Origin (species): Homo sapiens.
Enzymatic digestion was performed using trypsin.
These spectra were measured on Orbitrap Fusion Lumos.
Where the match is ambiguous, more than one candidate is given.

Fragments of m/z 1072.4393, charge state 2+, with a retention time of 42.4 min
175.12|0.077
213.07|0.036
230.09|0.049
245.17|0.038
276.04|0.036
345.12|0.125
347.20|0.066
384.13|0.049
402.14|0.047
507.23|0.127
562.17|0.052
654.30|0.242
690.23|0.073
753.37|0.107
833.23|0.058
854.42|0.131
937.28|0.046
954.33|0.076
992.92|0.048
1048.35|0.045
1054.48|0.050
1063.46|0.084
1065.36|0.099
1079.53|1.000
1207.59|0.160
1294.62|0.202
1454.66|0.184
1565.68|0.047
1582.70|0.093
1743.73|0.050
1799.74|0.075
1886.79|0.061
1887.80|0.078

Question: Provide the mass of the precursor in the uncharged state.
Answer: A neutral mass of 2142.864 Da follows from (m/z − 1.00728) × 2.

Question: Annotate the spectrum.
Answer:
mz,ion
175.12,y(1) +R
347.20,y(3) +TA
507.23,y(4) +C(+57.02)
654.30,y(5) +F
753.37,y(6) +V
854.42,y(7) +T
1079.53,y(9) +PQ
1207.59,y(10) +Q
1294.62,y(11) +S
1454.66,y(12) +C(+57.02)
1582.70,y(13) +Q
1799.74,y(15) +GC(+57.02)
1886.79,y(16) +S
345.12,b(3) +C(+57.02)PS
402.14,b(4) +G
562.17,b(5) +C(+57.02)
690.23,b(6) +Q
1065.36,b(9) +C(+57.02)SQ
1565.68,y(13)-NH3
384.13,b(4)-H2O
833.23,b(7)-NH3
230.09,a(2)
1887.80,y(16) M+1

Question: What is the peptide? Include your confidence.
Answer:
1) C(+57.02)PSGC(+57.02)QC(+57.02)SQPQTVFC(+57.02)TAR (confidence 99%)

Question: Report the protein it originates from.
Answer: Vasorin (VASN, Q6EMK4), residues 24 to 41.

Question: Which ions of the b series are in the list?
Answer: b3, b4, b5, b6 and b9.